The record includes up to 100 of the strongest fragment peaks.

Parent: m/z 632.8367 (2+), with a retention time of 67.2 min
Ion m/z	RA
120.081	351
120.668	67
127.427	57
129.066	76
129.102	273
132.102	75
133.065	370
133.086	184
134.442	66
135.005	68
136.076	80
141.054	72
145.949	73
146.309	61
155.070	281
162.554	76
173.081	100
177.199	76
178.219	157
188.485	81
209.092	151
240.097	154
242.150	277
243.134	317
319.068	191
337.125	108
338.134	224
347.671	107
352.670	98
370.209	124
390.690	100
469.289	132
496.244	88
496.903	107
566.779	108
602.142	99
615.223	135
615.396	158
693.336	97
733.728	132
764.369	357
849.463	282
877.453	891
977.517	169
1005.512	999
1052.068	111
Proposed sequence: (-17.03)-QPEAQRALQQL (high)
Modifications: cyclisation to pyroglutamate on the N-terminus; Calculated monoisotopic mass: 1263.6571 Da; Precursor mass error: +1.3 ppm; Intensity explained: 49%; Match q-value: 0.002; From protein: Twinfilin-2 (TWF2, Q6IBS0); Position in protein: 183-193; Species: Homo sapiens; Residues the ladder does not order: Q1-P2, A4-R6
Marked peaks:
1005.512 b9
877.453 b8
764.369 b7
243.134 y2-NH3
849.463 a8
242.150 y2-H2O
338.134 b3
977.517 a9
209.092 b2
469.289 int QRAL
370.209 y3-H2O
693.336 b6
132.102 y1

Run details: The sample analysed here came from Homo sapiens. Sample details: extract: HLA-I bound peptides (immunoprecipitation). These peptides were analyzed without prior protease digestion. Which instrument and fragmentation? Orbitrap Fusion Lumos and HCD.